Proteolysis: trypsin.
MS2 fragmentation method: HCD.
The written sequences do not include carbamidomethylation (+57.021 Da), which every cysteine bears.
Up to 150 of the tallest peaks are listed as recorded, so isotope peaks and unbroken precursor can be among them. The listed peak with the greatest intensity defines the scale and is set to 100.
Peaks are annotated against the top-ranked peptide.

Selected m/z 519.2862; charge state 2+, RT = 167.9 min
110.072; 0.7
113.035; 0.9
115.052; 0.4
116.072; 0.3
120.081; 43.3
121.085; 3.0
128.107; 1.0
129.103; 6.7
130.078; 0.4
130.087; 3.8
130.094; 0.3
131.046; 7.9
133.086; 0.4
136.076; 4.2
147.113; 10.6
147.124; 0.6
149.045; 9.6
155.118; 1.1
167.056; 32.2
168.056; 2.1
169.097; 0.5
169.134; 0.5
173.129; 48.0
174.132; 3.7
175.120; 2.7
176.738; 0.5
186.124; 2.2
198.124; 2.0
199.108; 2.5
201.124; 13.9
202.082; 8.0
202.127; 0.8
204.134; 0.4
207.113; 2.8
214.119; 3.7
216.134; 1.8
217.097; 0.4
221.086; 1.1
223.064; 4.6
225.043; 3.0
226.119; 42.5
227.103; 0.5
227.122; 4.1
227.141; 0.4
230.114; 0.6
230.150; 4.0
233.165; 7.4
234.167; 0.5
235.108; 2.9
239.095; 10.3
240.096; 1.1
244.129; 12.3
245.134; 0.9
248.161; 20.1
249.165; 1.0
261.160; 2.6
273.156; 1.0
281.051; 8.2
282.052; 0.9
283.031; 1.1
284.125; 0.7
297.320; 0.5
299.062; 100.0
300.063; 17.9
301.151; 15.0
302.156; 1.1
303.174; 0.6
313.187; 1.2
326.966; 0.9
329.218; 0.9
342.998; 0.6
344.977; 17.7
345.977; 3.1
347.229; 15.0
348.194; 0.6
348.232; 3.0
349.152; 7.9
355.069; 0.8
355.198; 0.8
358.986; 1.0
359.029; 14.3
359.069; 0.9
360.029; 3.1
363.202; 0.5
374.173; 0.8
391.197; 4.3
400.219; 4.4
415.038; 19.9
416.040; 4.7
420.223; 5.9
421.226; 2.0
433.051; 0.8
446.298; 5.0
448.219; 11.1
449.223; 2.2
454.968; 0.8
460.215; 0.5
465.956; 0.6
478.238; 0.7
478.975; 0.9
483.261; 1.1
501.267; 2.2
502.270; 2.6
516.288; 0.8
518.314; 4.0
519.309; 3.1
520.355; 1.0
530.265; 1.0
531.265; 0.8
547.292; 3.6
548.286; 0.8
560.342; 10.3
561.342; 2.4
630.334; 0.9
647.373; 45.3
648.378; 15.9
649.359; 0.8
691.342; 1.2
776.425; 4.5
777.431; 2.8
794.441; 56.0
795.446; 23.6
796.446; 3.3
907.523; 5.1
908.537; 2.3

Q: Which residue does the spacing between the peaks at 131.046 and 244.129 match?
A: The spacing of 113.083 matches leucine or isoleucine (L/I), whose residue mass is 113.084.

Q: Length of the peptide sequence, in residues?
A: The peptide is 9 residues long.

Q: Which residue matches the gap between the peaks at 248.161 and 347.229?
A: The difference is 99.068, which corresponds to valine (V), residue mass 99.068.

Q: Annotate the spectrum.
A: 120.08 immonium F; 121.09 immonium F M+1; 129.10 y(1)-18; 130.09 y(1)-17; 131.05 b(1); 147.11 y(1); 173.13 internal-VT-28; 174.13 internal-VT-28 M+1; 186.12 internal-NV-28; 201.12 internal-VT; 202.08 internal-SN; 202.13 internal-VT M+1; 207.11 internal-FS-28; 214.12 internal-NV; 216.13 a(2); 217.10 internal-FS-18; 226.12 b(2)-18; 227.12 b(2)-18 M+1; 230.15 y(2)-18; 233.17 internal-LF-28; 234.17 internal-LF-28 M+1; 235.11 internal-FS; 244.13 b(2); 245.13 b(2) M+1; 248.16 y(2); 249.17 y(2) M+1; 261.16 internal-LF; 301.15 internal-SNV; 302.16 internal-SNV M+1; 313.19 internal-NVV; 329.22 y(3)-18; 347.23 y(3); 348.19 internal-LFS; 348.23 y(3) M+1; 349.15 internal-FSN; 363.20 a(3); 391.20 b(3); 400.22 internal-SNVV; 446.30 y(4); 448.22 internal-FSNV; 449.22 internal-FSNV M+1; 460.22 b(4)-18; 560.34 y(5); 561.34 y(5) M+1; 647.37 y(6); 648.38 y(6) M+1; 691.34 b(6); 776.43 y(7)-18; 777.43 y(7)-18 M+1; 794.44 y(7); 795.45 y(7) M+1; 796.45 y(7) M+2; 907.52 y(8)

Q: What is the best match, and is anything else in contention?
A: [+43.0058]-SLFSNVVTK (prob. 99%)

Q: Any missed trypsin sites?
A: No missed sites.

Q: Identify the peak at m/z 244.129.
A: The signal at m/z 244.129 corresponds to b(2), namely the first 2 residues (SL), charge 1+.

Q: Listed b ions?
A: b1, b2, b3 and b6.

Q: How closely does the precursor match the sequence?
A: theoretical_mz=519.2849; error=+2.4 ppm.